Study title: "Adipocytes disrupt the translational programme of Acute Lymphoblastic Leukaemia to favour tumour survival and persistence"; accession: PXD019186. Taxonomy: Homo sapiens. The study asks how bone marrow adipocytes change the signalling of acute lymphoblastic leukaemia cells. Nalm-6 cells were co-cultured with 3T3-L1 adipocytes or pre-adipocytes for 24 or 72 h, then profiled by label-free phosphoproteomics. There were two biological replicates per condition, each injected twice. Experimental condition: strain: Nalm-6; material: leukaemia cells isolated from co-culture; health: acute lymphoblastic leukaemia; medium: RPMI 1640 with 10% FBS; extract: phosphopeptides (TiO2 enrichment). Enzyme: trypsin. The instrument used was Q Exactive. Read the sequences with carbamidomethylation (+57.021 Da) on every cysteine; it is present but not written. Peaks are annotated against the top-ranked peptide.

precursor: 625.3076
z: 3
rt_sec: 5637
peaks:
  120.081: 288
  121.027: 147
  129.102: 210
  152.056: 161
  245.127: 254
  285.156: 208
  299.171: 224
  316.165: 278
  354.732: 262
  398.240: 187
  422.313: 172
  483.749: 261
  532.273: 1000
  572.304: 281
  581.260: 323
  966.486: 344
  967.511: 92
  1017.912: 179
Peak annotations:
mz,ion
572.304,y(5)
581.260,y(10) 2+
299.171,b(4)
398.240,b(5) +V
129.102,y(1)-H2O
966.486,y(9)-H3PO4
483.749,y(9)-H3PO4 2+
532.273,y(10)-H3PO4 2+
245.127,internal-PF
285.156,internal-GGAV
316.165,internal-PFA
120.081,immonium F
Call: LGGAVPFAPPEVS[Phospho]PEQAK
ID confidence: fairly confident
Close rivals: nothing close
Modifications: phosphorylation on S13 | Precursor mass error: -0.7 ppm | Matched intensity: 79% | Cleavages seen: 4 of 17 | Species: Homo sapiens | Neutral mass: 1872.901 Da | Residues the ladder does not order: L1-A4, P6-A8, P9-S13, P14-K18